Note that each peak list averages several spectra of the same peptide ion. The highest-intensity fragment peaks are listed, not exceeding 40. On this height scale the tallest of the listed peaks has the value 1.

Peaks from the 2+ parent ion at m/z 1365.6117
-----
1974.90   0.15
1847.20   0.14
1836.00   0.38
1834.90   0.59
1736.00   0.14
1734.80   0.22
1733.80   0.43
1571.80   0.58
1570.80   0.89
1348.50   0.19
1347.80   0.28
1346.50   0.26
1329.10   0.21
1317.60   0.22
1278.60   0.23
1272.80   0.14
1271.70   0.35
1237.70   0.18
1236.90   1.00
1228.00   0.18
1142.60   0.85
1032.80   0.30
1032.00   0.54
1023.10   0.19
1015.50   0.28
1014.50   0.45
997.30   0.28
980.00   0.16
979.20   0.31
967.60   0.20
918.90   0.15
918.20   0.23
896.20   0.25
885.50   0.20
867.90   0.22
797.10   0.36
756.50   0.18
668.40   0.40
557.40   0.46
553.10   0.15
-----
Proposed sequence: C(pyrocam)DYMDEVTYGELEKEEAQPIVTK (prob. 0.99)
Monoisotopic mass: 2729.2088 Da; Matched intensity: 82%; Cleavages seen: 14 of 22
Matched peaks:
  557.40 y5
  756.50 y7
  885.50 y8
  1014.50 y9
  1142.60 y10
  1271.70 y11
  1570.80 y14
  1733.80 y15
  867.90 y15^2
  1834.90 y16
  918.20 y16^2
  967.60 y17^2
  1032.00 y18^2
  1236.90 y21^2
  553.10 b4
  797.10 b6
  896.20 b7
  997.30 b8
  1346.50 b11
  1974.90 b16
  668.40 y6-NH3
  1023.10 y18-H2O^2
  979.20 b8-H2O
  1015.50 y9 isotope
  1272.80 y11 isotope
  1571.80 y14 isotope
  1734.80 y15 isotope
  1836.00 y16 isotope

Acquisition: Sampled organism(s): Rattus norvegicus. The fragments were produced by CID. Fragment m/z values are accurate only to about 0.5.